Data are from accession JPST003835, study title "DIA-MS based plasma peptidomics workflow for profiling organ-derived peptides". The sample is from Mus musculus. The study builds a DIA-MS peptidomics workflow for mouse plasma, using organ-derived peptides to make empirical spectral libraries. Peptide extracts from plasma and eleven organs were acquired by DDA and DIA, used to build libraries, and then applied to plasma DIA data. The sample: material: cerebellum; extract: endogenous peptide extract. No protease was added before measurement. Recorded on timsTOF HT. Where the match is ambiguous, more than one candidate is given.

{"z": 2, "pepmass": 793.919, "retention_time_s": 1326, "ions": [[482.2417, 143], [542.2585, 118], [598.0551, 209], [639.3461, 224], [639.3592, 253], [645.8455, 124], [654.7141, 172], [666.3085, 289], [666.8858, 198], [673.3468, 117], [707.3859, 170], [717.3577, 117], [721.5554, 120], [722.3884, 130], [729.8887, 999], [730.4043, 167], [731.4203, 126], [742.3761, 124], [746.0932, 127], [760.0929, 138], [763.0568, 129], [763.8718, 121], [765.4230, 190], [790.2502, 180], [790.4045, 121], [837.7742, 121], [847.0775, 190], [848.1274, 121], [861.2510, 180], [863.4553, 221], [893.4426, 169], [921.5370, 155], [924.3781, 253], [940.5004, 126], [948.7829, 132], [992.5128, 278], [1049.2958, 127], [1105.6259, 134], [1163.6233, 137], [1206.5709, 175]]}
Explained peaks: 666.3085 = y6, 992.5128 = y9, 765.4230 = b8, 893.4426 = y8, 921.5370 = b9, 482.2417 = b5, 1105.6259 = b11, 645.8455 = y12++
ID: PAQGQLVARPSSVNY, confident
Modified residues: none
Calculated mass: 1585.8213 Da
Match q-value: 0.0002
From protein: Syntenin-1 (Sdcbp, O08992)
Position in protein: 78-92